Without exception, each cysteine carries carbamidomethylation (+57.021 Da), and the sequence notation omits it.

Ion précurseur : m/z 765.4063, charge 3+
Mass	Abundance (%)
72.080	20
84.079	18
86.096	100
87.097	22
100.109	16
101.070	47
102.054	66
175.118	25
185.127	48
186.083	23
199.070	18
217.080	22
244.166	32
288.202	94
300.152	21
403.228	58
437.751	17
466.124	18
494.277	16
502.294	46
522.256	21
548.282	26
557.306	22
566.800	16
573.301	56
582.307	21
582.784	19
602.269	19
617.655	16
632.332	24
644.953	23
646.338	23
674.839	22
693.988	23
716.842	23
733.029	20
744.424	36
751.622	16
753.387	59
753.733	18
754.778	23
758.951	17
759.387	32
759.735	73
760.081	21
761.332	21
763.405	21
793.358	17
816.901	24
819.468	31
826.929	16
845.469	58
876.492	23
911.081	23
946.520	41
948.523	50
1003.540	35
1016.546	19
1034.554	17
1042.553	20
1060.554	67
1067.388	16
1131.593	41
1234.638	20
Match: LALEHALAGASEAGGTTELVDLR, very high
PTMs: none; Elemental formula: C98H164N28O35; Precursor error: +2.5 ppm; Explained intensity: 60%; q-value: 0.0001; From protein: FMN reductase (ssuE1, I3R8J6); Location: 21-43; Measured neutral mass: 2293.197 Da; Order taken from the database: L1-A2, L3-A8, A10-S11, E18-L19
Peak identities:
72.080 → imm. V
86.096 → imm. L/I
87.097 → imm. L/I iso1
102.054 → imm. E
175.118 → y1
185.127 → b2
199.070 → internal-SE-18
217.080 → internal-SE
288.202 → y2
403.228 → y3
502.294 → y4
557.306 → y11-18^2
573.301 → b12-18^2
582.307 → b12^2
646.338 → b14^2
674.839 → b15^2
744.424 → y6
759.387 → precursor-18^3
759.735 → precursor-17^3
819.468 → b8
845.469 → y7
876.492 → b9
946.520 → y8
1003.540 → y9
1016.546 → b11-18
1034.554 → b11
1042.553 → y10-18
1060.554 → y10
1131.593 → y11
1234.638 → b13

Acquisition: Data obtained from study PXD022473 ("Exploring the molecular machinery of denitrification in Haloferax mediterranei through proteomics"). Source organism: Haloferax mediterranei ATCC 33500. Recorded for this sample: strain: R-4 (ATCC 33500); material: membrane fraction (detergent micelles); genotype: wild type; treatment: anaerobic with 50 mM nitrate (denitrifying); time: 6 days anaerobic incubation; medium: 20% salt water with 0.5% yeast extract; extract: Triton X-100 solubilised membrane proteins; method: reversed-phase peptide LC, positive ESI QTOF, Auto MS/MS. For digestion, trypsin was used. Acquired with CID fragmentation.